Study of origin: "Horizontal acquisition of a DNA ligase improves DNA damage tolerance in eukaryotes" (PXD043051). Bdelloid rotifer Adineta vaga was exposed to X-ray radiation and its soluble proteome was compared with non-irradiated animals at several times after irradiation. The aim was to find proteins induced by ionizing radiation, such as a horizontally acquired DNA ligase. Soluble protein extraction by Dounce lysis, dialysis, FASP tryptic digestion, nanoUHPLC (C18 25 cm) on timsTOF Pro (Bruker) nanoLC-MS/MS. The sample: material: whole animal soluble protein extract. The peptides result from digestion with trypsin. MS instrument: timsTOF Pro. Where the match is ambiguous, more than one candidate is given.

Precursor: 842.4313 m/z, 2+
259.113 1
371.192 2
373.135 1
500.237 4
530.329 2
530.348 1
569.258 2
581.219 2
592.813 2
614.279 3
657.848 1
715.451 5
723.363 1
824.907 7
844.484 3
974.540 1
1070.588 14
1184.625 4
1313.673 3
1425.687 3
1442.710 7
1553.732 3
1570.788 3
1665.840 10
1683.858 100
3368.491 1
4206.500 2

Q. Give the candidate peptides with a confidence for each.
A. LQEENPEEGKELLR
Chance of being right: 99%

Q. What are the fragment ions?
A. 530.329 [y4], 715.451 [y6], 844.484 [y7], 1070.588 [y9], 1184.625 [y10], 592.813 [y10++], 1313.673 [y11], 1442.710 [y12], 1570.788 [y13], 371.192 [b3], 500.237 [b4], 614.279 [b5], 1425.687 [y12-NH3], 1553.732 [y13-NH3], 569.258 [b10-NH3++], 1683.858 [parent], 373.135 [internal EEN]

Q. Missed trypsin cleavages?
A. 1 left uncut: after K10.

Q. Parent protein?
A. Ribosomal RNA-processing protein 14/surfeit locus protein 6 C-terminal domain-containing protein (EDS130_LOCUS6413, A0A815P8R7, Adineta ricciae), residues 242 to 255; the same sequence is also encoded elsewhere (other genes: 1).

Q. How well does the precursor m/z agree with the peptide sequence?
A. Since the calculated m/z is 842.4310, the error works out to +0.3 ppm.